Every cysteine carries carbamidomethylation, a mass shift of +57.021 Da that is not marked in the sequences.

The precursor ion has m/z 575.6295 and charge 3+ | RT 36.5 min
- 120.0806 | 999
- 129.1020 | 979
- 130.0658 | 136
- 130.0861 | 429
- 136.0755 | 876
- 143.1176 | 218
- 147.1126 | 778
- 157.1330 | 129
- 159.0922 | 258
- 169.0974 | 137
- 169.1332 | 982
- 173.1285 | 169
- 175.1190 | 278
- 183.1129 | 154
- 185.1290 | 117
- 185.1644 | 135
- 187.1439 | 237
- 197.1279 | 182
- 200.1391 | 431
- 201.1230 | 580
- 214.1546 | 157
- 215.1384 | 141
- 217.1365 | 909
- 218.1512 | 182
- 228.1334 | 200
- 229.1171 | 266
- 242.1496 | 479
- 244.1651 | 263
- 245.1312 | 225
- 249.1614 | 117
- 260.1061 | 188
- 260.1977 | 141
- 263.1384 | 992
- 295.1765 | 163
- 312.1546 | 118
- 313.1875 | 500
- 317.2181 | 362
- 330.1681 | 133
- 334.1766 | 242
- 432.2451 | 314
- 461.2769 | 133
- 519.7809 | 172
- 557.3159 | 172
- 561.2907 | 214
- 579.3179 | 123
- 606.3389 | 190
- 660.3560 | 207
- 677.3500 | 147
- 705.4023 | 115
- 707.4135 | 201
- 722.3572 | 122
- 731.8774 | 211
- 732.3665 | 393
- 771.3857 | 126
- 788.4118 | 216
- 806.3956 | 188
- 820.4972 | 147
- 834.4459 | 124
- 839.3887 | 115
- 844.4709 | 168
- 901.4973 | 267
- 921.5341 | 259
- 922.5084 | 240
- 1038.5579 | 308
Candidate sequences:
  IMQWQHLQVEN[+0.9840]GLK | 0.99
PTMs: deamidation on N11 | Chemical formula: C77H121N21O22S | Error: -2.8 ppm | Matched intensity: 36% | Backbone bonds with an ion: 11 of 13 | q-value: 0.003 | Neutral mass: 1723.867 Da | Residues the ladder does not order: Q3-Q5
Annotated peaks: {"129.1020": "y1-H2O", "130.0861": "y1-NH3", "147.1126": "y1", "159.0922": "immonium W", "217.1365": "a2", "245.1312": "b2", "260.1977": "y2", "317.2181": "y3", "432.2451": "y4", "519.7809": "y9 2+", "561.2907": "y5", "660.3560": "y6", "731.8774": "y12-H2O 2+", "732.3665": "y12-NH3 2+", "771.3857": "y7-NH3", "788.4118": "y7", "806.3956": "y13 2+", "901.4973": "y8", "1038.5579": "y9"}

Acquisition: The proteins had been digested by trypsin. Tandem mass spectra were obtained on Q Exactive HF by means of HCD fragmentation.